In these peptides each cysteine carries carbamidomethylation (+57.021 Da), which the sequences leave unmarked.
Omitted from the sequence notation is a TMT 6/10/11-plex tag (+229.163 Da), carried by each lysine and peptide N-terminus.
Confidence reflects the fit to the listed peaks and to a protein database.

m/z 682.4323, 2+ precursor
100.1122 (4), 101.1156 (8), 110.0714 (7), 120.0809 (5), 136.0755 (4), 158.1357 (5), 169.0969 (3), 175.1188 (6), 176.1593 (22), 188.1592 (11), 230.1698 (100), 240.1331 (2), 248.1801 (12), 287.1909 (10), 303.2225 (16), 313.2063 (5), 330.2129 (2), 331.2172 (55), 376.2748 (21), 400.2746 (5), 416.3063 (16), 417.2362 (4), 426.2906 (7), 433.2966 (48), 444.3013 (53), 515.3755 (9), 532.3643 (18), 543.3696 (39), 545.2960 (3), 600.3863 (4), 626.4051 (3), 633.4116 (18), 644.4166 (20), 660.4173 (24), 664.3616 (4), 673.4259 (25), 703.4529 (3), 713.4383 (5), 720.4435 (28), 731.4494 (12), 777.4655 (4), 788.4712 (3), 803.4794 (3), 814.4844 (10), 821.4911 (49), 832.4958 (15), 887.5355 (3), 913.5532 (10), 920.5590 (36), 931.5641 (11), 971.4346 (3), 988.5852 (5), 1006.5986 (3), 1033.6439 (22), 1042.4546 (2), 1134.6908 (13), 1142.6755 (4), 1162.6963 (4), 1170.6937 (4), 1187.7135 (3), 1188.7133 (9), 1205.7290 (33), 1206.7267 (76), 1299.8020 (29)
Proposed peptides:
1. TIVTSTVGK, probability 0.99
PTMs: only the fixed ones; Calculated monoisotopic mass: 1362.8488 Da; Precursor error: +0.9 ppm; Matched intensity: 66%; Bonds covered: 8 of 8; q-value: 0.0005; Taxon: Nematostella vectensis; Observed mass: 1362.850 Da; Residues whose order the peaks leave open: none
Interpreted peaks:
100.1122 4 unassigned
101.1156 8 unassigned
110.0714 7 unassigned
120.0809 5 unassigned
136.0755 4 unassigned
158.1357 5 unassigned
169.0969 3 unassigned
175.1188 6 unassigned
176.1593 22 unassigned
188.1592 11 unassigned
230.1698 100 intact tag
240.1331 2 unassigned
248.1801 12 unassigned
287.1909 10 unassigned
303.2225 16 a1
313.2063 5 unassigned
330.2129 2 unassigned
331.2172 55 b1
376.2748 21 y1
400.2746 5 unassigned
416.3063 16 a2
417.2362 4 unassigned
426.2906 7 b2-H2O
433.2966 48 y2
444.3013 53 b2
515.3755 9 a3
532.3643 18 y3
543.3696 39 b3
545.2960 3 unassigned
600.3863 4 unassigned
626.4051 3 b4-H2O
633.4116 18 y4
644.4166 20 b4
660.4173 24 unassigned
664.3616 4 unassigned
673.4259 25 precursor-H2O++
703.4529 3 a5
713.4383 5 b5-H2O
720.4435 28 y5
731.4494 12 b5
777.4655 4 unassigned
788.4712 3 unassigned
803.4794 3 y6-H2O
814.4844 10 b6-H2O
821.4911 49 y6
832.4958 15 b6
887.5355 3 unassigned
913.5532 10 b7-H2O
920.5590 36 y7
931.5641 11 b7
971.4346 3 unassigned
988.5852 5 b8
1006.5986 3 unassigned
1033.6439 22 y8
1042.4546 2 unassigned
1134.6908 13 unassigned
1142.6755 4 unassigned
1162.6963 4 unassigned
1170.6937 4 unassigned
1187.7135 3 unassigned
1188.7133 9 unassigned
1205.7290 33 unassigned
1206.7267 76 unassigned
1299.8020 29 unassigned

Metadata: Species of origin: Nematostella vectensis. Sample details: material: decellularized mesoglea (extracellular matrix). Digestion was done with trypsin. The mass spectrometer was Q Exactive.